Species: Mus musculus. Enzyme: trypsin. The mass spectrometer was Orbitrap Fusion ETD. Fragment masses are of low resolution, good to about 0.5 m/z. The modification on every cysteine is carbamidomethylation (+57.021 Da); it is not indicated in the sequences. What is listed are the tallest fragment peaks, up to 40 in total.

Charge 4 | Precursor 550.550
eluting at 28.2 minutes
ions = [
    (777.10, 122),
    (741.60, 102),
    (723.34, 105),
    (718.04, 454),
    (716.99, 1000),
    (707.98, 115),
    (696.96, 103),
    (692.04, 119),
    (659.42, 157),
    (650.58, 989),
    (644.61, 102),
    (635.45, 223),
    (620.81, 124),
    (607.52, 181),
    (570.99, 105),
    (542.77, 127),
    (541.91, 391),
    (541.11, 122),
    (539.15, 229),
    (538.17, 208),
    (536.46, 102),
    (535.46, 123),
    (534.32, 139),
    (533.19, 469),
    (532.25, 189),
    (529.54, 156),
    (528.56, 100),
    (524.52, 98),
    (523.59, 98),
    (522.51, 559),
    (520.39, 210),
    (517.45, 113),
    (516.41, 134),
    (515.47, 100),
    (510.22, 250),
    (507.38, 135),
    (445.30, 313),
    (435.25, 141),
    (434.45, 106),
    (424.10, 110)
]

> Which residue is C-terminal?
Arginine, R.

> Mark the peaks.
510.22 y4, 522.51 y9^2+, 650.58 y17^3+, 692.04 b12^2+, 741.60 b13^2+, 777.10 b14^2+, 635.45 b11^2+ or y11^2+

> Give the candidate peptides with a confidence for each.
LHEVGRTHPELLVAHAYTR (very strong)

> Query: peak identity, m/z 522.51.
Assignment for m/z 522.51: y9^2+, i.e. the last 9 residues (LLVAHAYTR), charge 2+.

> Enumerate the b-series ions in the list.
b12, b13 and b14.

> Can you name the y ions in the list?
y4, y9 and y17.